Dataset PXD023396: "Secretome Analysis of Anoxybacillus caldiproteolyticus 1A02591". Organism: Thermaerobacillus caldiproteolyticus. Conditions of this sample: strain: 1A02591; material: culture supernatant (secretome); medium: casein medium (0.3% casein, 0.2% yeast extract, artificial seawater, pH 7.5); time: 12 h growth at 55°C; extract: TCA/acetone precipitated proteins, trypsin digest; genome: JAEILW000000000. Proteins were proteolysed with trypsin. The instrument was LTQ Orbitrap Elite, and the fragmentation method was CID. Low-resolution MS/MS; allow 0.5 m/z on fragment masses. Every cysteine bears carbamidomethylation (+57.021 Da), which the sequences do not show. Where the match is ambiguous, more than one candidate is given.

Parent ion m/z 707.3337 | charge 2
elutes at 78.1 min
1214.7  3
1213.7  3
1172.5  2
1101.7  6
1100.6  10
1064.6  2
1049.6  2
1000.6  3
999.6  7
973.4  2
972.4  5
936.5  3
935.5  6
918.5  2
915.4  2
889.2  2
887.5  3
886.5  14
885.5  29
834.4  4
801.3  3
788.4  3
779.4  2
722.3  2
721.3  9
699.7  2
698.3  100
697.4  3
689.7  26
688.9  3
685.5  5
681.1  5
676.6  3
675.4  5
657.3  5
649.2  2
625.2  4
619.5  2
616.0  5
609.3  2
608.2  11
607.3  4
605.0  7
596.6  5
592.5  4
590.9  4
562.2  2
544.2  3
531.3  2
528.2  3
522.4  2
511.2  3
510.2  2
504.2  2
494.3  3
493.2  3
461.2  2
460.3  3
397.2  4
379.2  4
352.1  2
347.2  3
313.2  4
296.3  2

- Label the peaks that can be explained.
  608.2 y5, 721.3 y6 +L, 834.4 y7 +L, 935.5 y8 +T, 1064.6 y9 +E, 918.5 y8-NH3, 562.2 b5-H2O, 675.4 b6-H2O, 788.4 b7-H2O, 698.3 prec-H2O^2, 609.3 y5 13C, 676.6 b6-H2O 13C, 722.3 y6 13C, 936.5 y8 13C

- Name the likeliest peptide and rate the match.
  {"EGYETLLNTDMK": 0.99}

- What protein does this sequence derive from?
  Xylose isomerase (xylA, A0A7W0BZU2), residues 190 to 201.

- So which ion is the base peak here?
  The ion prec-H2O^2 gives the peak at m/z 698.3; it corresponds to the whole peptide after loss of water.

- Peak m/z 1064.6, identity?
  The ion at m/z 1064.6 is y9, corresponding to the last 9 residues (ETLLNTDMK), charge 1+.